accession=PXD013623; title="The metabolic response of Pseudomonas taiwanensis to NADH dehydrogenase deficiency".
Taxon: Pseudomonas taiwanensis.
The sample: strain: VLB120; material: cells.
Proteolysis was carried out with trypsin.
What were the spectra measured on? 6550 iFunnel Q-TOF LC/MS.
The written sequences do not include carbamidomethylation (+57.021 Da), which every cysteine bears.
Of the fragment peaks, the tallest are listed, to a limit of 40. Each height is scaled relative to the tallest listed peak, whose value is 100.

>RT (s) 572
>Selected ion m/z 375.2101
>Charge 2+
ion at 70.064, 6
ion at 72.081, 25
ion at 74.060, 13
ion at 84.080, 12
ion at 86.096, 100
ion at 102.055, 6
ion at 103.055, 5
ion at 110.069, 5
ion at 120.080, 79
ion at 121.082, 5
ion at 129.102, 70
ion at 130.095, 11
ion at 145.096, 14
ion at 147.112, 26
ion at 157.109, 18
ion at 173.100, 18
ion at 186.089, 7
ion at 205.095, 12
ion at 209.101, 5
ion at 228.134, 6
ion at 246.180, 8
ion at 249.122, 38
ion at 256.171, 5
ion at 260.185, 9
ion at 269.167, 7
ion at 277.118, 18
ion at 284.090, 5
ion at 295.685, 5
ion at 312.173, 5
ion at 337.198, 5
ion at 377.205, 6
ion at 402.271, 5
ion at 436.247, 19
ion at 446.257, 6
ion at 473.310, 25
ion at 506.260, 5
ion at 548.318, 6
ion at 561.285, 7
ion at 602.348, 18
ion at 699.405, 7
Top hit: FEAGVVK [0.99]
Modifications: none
Chemical formula: C35H56N8O10
Calculated mass: 748.4119 Da
Precursor error: -8.4 ppm
Intensity explained: 52%
Bonds covered: 5 of 6
Taxon: Pseudomonas taiwanensis
Precursor neutral mass: 748.406 Da
Residues whose order the peaks leave open: G4-V5
Marked peaks: 120.080 is imm. F, 129.102 is y1-H2O, 249.122 is a2, 147.112 is y1, 72.081 is imm. V, 473.310 is y5, 602.348 is y6, 277.118 is b2, 84.080 is imm. K-NH3, 246.180 is y2, 102.055 is imm. E, 228.134 is int. AGV, 402.271 is y4, 121.082 is imm. F iso1